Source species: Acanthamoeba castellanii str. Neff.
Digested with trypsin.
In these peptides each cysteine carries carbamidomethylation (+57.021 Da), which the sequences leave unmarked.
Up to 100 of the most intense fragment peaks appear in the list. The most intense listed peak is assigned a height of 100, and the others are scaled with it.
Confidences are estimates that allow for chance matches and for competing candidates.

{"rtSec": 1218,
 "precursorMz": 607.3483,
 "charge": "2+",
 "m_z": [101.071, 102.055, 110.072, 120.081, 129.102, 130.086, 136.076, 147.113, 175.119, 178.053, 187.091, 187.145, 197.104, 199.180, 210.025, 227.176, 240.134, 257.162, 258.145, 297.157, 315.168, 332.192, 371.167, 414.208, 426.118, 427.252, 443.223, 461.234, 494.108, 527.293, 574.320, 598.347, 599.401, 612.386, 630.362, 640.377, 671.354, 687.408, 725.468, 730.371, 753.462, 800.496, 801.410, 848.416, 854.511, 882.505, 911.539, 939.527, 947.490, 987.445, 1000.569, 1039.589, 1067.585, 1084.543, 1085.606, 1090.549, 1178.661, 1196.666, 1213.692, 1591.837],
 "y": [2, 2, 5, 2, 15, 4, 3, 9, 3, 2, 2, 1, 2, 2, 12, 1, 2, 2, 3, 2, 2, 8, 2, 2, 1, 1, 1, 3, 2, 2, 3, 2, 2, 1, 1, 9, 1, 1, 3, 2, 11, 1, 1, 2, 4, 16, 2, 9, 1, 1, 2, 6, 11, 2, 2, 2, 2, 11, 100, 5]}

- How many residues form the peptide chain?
  11 residues in total.

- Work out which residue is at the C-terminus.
  K, that is, lysine.

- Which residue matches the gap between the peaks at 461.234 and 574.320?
  The observed gap, 113.086, agrees with the residue mass of leucine or isoleucine (L/I), 113.084.

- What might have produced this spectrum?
  1. GRAELLLEGQK (secure, 99%)

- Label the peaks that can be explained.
  147.113 -> y1 +K; 332.192 -> y3 +GQ; 461.234 -> y4 +E; 574.320 -> y5 +L; 687.408 -> y6 +L; 1000.569 -> y9 +AEL; 414.208 -> b4; 527.293 -> b5 +L; 640.377 -> b6 +L; 753.462 -> b7 +L; 882.505 -> b8 +E; 939.527 -> b9 +G; 1067.585 -> b10 +Q; 129.102 -> y1-H2O; 130.086 -> y1-NH3; 257.162 -> y2-H2O; 258.145 -> y2-NH3; 315.168 -> y3-NH3; 443.223 -> y4-H2O; 197.104 -> b2-NH3; 612.386 -> a6; 725.468 -> a7; 854.511 -> a8; 1039.589 -> a10; 598.347 -> parent-H2O^2+; 1213.692 -> parent; 427.252 -> internal-AELL; 101.071 -> imm. Q; 102.055 -> imm. E

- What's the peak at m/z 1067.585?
  The peak at m/z 1067.585 is the ion b10, which here means the first 10 residues (GRAELLLEGQ), charge 1+.

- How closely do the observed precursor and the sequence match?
  From the calculated m/z, 607.3486, an error of -0.5 ppm follows.

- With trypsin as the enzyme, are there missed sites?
  After R2; 1 in total.

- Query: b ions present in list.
  b4, b5, b6, b7, b8, b9 and b10.